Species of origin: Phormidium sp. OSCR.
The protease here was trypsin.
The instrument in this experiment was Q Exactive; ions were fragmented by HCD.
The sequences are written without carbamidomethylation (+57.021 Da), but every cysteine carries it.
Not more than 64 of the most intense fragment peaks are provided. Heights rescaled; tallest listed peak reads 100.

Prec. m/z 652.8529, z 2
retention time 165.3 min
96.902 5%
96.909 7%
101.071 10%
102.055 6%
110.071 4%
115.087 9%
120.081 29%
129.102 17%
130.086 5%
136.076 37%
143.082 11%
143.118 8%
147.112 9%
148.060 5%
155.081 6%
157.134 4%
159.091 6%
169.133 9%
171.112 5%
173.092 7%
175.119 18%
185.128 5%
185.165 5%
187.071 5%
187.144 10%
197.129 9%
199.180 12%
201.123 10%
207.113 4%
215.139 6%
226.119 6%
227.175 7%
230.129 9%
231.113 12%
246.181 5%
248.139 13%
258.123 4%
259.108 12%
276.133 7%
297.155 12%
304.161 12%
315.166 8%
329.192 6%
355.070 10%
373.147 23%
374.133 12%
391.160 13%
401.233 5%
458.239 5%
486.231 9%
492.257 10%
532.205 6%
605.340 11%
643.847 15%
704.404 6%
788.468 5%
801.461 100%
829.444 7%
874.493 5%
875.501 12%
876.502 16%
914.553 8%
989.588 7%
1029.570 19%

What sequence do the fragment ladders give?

The precursor's neutral mass is 1303.691 Da, given m/z 652.8529 and charge 2+.

y series, read from the C-terminus, beginning at water plus a proton (19.018):
y1 175.119: +156.101 = R
y3 329.192: +154.073 = possibly G + P
y4 492.257: +163.065 = Y
y5 605.340: +113.083 = L/I
y6 704.404: +99.064 = V
y7 801.461: +97.057 = P
y9 1029.570: +228.109 = possibly D + L/I, or E + V, or M + P
The whole peptide (MH+) lies 275.13 above the last y ion, matching possibly F + Q, or K + M(+15.99)

In the b series, reading runs from the N-terminus and begins at a proton (1.007):
b2 276.133: +275.126 = possibly F + Q, or K + M(+15.99)
b3 391.160: +115.027 = D

The complement of y 801.461 lies 113.08 from b 391.160: L/I

So far the sequence reads (275.126 Da)DLPVLY(154.073 Da)R, with masses in place of the unread parts. Leu and Ile weigh the same, so both are written L.

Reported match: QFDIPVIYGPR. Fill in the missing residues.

QF accounts for the 275.126 gap (calc. 275.127).
GP accounts for the 154.073 gap (calc. 154.074).
Its calculated mass is 1303.692 Da, and the precursor gives 1303.691.

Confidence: 99%
Identified fragments:
- 101.071: a1
- 120.081: immonium F
- 136.076: immonium Y
- 155.081: int(GP)
- 169.133: int(PV-CO)
- 175.119: y1
- 197.129: int(PV)
- 248.139: a2
- 258.123: b2-H2O
- 259.108: b2-NH3
- 276.133: b2
- 329.192: y3
- 373.147: b3-H2O
- 374.133: b3-NH3
- 391.160: b3
- 401.233: y7 2+
- 486.231: b4-H2O
- 492.257: y4
- 605.340: y5
- 643.847: precursor-H2O 2+
- 704.404: y6
- 801.461: y7
- 1029.570: y9